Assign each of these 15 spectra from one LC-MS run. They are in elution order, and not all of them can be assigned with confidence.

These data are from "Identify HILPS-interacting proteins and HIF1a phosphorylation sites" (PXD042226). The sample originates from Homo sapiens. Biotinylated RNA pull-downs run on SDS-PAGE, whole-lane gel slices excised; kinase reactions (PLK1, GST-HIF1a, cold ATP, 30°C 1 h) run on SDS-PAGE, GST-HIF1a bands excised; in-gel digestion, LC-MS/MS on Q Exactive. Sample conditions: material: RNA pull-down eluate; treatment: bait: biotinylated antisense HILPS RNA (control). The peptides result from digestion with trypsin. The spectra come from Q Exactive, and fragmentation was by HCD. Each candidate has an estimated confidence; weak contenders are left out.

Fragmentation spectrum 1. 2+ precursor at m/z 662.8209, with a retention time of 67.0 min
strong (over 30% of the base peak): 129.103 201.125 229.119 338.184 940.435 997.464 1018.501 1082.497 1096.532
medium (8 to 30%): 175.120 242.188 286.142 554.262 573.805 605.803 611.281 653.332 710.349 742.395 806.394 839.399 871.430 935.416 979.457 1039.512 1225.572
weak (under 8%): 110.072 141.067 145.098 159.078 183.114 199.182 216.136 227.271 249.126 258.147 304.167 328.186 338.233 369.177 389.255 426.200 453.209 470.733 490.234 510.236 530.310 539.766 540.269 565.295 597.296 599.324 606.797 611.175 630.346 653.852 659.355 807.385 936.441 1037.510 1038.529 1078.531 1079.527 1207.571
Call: VEVGTEVTD[Carbamidomethyl]YR
Estimated probability: 35%
Alternatives: -
Fragment assignments:
141.067 int GT-H2O
159.078 int GT
175.120 y1
201.125 a2
229.119 b2
258.147 int VGT
286.142 int EVG
328.186 b3
338.184 y2
490.234 y8-H2O^2
510.236 y3
539.766 y9-H2O^2
540.269 y9-H2O^2 M+1
597.296 b6-H2O
611.281 y4
710.349 y5
839.399 y6
940.435 y7
979.457 y8-H2O
997.464 y8
1078.531 y9-H2O
1079.527 y9-H2O M+1
1096.532 y9
1207.571 y10-H2O
1225.572 y10

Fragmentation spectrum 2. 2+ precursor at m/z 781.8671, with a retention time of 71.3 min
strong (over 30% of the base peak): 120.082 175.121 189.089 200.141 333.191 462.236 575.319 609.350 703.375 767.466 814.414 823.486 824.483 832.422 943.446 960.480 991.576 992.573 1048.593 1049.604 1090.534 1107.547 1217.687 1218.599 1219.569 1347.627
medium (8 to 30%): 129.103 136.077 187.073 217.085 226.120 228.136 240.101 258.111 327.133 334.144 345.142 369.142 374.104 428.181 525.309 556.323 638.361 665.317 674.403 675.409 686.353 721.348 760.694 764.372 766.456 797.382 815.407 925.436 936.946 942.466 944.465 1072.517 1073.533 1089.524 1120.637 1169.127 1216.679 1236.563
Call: unknown

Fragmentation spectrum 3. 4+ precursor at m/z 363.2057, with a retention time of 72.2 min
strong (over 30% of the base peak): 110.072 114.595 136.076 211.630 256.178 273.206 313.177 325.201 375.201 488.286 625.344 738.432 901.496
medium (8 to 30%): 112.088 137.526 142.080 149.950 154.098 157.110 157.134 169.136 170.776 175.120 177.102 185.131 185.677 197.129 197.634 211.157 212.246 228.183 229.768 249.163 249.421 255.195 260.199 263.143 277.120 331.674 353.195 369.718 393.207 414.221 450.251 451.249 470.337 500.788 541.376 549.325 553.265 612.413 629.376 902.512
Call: RVD[Dehydrated]PVYIHLAER
Estimated probability: 90%
Alternatives: -
Modifications: dehydration on D3
Intensity explained: 64%
Cleavages seen: 9 of 11
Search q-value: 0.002
Taxon: Homo sapiens
Fragment assignments:
110.072 imm H
112.088 imm R-NH3
136.076 imm Y
157.110 y1-H2O
157.134 int LA-CO
169.136 int PV-CO
175.120 y1
177.102 b3^2
185.131 int LA
197.129 int PV
228.183 a2
256.178 b2
263.143 int VY
313.177 y5^2
325.201 a3
353.195 b3
369.718 y6^2
375.201 y3
450.251 b4
451.249 y7^2
488.286 y4
500.788 y8^2
625.344 y5
738.432 y6
901.496 y7

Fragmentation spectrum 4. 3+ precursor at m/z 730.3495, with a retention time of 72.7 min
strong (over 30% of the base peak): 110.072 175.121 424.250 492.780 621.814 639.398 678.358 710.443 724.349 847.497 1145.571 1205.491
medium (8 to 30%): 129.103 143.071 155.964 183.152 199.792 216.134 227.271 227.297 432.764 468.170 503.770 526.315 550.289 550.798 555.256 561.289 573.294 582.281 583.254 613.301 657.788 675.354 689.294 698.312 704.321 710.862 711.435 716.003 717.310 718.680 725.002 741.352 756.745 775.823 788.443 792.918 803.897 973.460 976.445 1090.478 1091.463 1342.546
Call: SGVSDHWALDDHHALHLTR + a sodium ion in place of a proton (+21.982 Da) (site open)
Estimated probability: 90%
Alternatives: -
Taxon: Homo sapiens
Fragment assignments:
110.072 imm H
175.121 y1
216.134 a3
424.250 y7^2
492.780 y8^2
526.315 y4
555.256 a6
561.289 y9^2
583.254 b6
639.398 y5
675.354 y11^2
710.443 y6
710.862 y12^2
724.349 parent-H2O^3
775.823 b14^2
803.897 y13^2
847.497 y7
973.460 y16^2
1205.491 b11
1342.546 b12

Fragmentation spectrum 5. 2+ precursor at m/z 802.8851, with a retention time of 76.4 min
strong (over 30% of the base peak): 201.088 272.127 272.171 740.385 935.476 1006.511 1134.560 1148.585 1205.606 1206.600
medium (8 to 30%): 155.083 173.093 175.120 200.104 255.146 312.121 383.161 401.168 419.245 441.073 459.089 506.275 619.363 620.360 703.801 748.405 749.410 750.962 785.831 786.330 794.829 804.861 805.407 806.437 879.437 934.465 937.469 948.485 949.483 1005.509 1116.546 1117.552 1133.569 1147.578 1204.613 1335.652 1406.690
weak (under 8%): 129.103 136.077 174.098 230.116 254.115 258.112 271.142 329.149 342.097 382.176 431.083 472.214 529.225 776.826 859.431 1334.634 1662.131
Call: AEAEAQAE[Carbamidomethyl]ELSFPR
Estimated probability: 70%
Alternatives: -
Fragment assignments:
173.093 a2
174.098 a2 M+1
175.120 y1
201.088 b2
254.115 b3-H2O
255.146 y2-NH3
271.142 int AQA
272.127 b3
272.171 y2
329.149 int EAQ
383.161 b4-H2O
401.168 b4
419.245 y3
472.214 b5
506.275 y4
619.363 y5
748.405 y6
934.465 y7
1005.509 y8
1116.546 y9-NH3
1117.552 y9-NH3 M+1
1133.569 y9
1204.613 y10

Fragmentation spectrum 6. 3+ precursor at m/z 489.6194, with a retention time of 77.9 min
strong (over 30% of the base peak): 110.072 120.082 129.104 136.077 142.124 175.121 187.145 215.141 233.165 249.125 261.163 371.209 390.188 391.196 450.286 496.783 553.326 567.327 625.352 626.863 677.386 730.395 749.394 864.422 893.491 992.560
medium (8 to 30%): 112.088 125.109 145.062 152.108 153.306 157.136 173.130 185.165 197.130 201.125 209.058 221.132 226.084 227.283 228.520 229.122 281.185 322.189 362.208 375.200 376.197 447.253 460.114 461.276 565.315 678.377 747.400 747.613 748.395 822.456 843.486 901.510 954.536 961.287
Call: LTFLVAQ[Deamidated]KDFRK
Estimated probability: 98%
Alternatives: -
Modifications: deamidation on Q7
Intensity explained: 39%
Cleavages seen: 8 of 11
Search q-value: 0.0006
Taxon: Homo sapiens
Fragment assignments:
112.088 imm R-NH3
120.082 imm F
129.104 y1-H2O
187.145 a2
197.130 b2-H2O
215.141 b2
362.208 b3
447.253 y7^2
450.286 y3
496.783 y8^2
553.326 y9^2
565.315 y4
626.863 y10^2
677.386 y11^2
822.456 y6
893.491 y7
992.560 y8

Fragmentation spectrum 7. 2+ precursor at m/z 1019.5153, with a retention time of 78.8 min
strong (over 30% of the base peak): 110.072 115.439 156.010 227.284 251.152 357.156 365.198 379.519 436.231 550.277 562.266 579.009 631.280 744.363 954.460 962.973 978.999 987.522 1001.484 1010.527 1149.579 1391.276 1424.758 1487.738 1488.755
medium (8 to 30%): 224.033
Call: none found

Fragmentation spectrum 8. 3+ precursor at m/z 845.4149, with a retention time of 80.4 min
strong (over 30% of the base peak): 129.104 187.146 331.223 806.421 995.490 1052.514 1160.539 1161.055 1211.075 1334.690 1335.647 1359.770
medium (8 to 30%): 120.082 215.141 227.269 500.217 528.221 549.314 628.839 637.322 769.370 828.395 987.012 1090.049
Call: ITSENPD[Dehydrated]EGFKPSSGTVQELNFR
Estimated probability: 30%
Alternatives: ITSENPDE[Dehydrated]GFKPSSGTVQELNFR (confidence 5%)
The doubt is over which residue is modified.
Fragment assignments, taking the likeliest candidate:
120.082 imm F
187.146 a2
215.141 b2
549.314 y4
806.421 y6
995.490 y18^2
1052.514 y19^2
1160.539 y21^2
1211.075 y22^2
1334.690 y12

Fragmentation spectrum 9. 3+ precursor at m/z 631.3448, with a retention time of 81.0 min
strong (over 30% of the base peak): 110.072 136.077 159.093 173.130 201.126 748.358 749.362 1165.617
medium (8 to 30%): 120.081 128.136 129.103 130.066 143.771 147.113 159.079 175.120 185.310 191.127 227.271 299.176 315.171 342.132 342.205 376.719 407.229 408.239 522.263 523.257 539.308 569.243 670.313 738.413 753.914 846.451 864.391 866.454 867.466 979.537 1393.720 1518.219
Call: TVNALEVE[Carbamidomethyl]LQAQHNLR
Estimated probability: 70%
Alternatives: -
Fragment assignments:
110.072 imm H
173.130 a2
175.120 y1
201.126 b2
299.176 int NAL
315.171 b3
342.205 int LEV
539.308 y4
738.413 y6
753.914 y12^2
846.451 y14^2
866.454 y7
979.537 y8
1165.617 y9
1393.720 y11

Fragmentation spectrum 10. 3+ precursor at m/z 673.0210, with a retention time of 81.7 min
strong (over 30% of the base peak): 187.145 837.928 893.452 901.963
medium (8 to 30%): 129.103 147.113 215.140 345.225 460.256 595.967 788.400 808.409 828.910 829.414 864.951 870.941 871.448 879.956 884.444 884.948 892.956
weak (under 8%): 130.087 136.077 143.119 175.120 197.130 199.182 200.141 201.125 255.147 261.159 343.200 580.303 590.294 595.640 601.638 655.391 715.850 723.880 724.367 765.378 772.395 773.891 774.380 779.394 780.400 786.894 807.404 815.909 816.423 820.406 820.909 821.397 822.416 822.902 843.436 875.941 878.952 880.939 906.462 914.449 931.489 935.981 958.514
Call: not identified

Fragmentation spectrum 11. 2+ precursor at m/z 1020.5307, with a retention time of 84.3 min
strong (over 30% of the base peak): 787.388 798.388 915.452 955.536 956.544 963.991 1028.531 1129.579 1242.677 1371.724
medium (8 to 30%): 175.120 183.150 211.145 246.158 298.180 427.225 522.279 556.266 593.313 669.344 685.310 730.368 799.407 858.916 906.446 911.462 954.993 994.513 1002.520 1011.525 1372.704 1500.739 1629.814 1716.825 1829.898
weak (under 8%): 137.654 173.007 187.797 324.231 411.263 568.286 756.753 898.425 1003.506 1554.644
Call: IPLSQ[Deamidated]EEITLQGHAFEAR
Estimated probability: 99%
Alternatives: -
Modifications: deamidation on Q5
Intensity explained: 76%
Cleavages seen: 16 of 17
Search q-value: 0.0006
Taxon: Homo sapiens
Fragment assignments:
175.120 y1
183.150 a2
211.145 b2
246.158 y2
298.180 int PLS
324.231 b3
411.263 b4
522.279 y4
556.266 int PLSQ[Deamidated]E
593.313 y5
669.344 b6
685.310 int PLSQ[Deamidated]EE
730.368 y6
787.388 y7
798.388 b7
858.916 y15^2
898.425 y8-NH3
906.446 y16-H2O^2
911.462 b8
915.452 y8
954.993 y17-H2O^2
963.991 y17^2
994.513 b9-H2O
1011.525 parent-H2O^2
1028.531 y9
1129.579 y10
1242.677 y11
1371.724 y12
1500.739 y13
1629.814 y14
1716.825 y15
1829.898 y16

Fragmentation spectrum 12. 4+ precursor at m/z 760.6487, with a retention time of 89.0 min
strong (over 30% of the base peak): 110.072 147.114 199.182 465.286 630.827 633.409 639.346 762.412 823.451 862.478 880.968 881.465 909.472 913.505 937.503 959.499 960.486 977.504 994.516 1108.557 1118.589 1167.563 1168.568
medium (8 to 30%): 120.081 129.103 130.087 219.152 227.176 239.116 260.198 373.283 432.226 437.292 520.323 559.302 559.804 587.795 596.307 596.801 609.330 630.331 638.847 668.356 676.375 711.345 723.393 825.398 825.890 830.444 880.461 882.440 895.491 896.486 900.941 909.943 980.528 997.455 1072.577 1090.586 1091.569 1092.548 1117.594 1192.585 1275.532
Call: LQ[Deamidated]VEHTVTEEITDVDLVHAQIHVAEGR
Estimated probability: 60%
Alternatives: LQVEHTVTEEITDVDLVHAQIHVAEGR via the M+1 peak (confidence 15%)
A deamidated peptide is hard to tell from a heavier isotope of the unmodified one.
Fragment assignments, taking the likeliest candidate:
110.072 imm H
432.226 y4
559.302 y10^2
559.804 y10^2 M+1
668.356 y6
880.461 y16^2
909.472 b8
980.528 y9
1117.594 y10
1118.589 y10 M+1
1167.563 b10
1168.568 b10 M+1

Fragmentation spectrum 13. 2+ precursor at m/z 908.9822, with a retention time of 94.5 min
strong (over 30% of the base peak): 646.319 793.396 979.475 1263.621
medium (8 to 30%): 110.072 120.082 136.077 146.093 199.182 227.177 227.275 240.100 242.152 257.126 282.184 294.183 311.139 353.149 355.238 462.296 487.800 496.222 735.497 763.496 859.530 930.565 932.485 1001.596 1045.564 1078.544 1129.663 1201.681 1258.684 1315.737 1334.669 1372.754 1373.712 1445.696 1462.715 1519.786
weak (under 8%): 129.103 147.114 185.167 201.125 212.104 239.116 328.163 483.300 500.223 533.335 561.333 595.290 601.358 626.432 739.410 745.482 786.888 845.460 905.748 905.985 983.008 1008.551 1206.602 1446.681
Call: IIQQAGQVWFPD[Dehydrated]SAFK
Estimated probability: 70%
Alternatives: IIQQAGQVWFPDS[Dehydrated]AFK (confidence 20%)
The doubt is over which residue is modified.
Taxon: Homo sapiens
Fragment assignments, taking the likeliest candidate:
120.082 imm F
129.103 y1-H2O
147.114 y1
199.182 a2
227.177 b2
242.152 int IQ
257.126 int QQ
294.183 y2
328.163 int QQA
353.149 int PD[Dehydrated]SA
355.238 b3
483.300 b4
595.290 y10-NH3^2
646.319 y6
739.410 b7
786.888 y14-H2O^2
793.396 y7
979.475 y8
1078.544 y9
1206.602 y10
1263.621 y11
1334.669 y12
1445.696 y13-NH3
1462.715 y13

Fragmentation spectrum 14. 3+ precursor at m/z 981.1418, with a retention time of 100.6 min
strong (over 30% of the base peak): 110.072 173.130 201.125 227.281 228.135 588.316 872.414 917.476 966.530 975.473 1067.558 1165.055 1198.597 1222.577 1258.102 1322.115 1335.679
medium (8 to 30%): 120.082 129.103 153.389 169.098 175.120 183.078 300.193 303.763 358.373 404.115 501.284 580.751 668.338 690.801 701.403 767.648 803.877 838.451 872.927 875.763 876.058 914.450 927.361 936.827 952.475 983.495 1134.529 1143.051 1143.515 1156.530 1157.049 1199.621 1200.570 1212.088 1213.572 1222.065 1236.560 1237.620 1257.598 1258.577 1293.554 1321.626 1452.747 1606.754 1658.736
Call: SLVQANPEVAMDSIIHMTQHISPTQR and a calcium ion in place of two protons (+37.947 Da), position not fixed by the fragments
Estimated probability: 90%
Alternatives: -
Taxon: Homo sapiens
Fragment assignments:
110.072 imm H
173.130 a2
175.120 y1
201.125 b2
228.135 int VQ
300.193 b3
501.284 y4
588.316 y5
668.338 y11^2
701.403 y6
838.451 y7
872.414 b16^2
966.530 y8
975.473 parent-NH3^3
983.495 y17^2
1067.558 y9
1156.530 y20-NH3^2
1165.055 y20^2
1198.597 y10
1212.088 b22-H2O^2
1213.572 y21-NH3^2
1222.065 y21^2
1222.577 y21^2 M+1
1257.598 y22^2
1258.102 y22^2 M+1
1293.554 b12
1321.626 y23^2
1335.679 y11
1606.754 b15

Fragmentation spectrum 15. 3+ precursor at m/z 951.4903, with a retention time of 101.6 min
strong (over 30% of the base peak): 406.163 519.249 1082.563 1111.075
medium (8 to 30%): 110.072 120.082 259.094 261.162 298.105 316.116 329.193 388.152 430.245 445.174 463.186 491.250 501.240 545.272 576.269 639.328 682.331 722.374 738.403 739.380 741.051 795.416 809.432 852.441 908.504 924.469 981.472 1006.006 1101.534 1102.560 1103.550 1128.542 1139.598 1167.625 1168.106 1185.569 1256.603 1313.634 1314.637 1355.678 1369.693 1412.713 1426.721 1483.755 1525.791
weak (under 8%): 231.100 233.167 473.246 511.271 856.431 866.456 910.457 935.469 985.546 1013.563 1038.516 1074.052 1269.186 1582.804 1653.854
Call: unidentified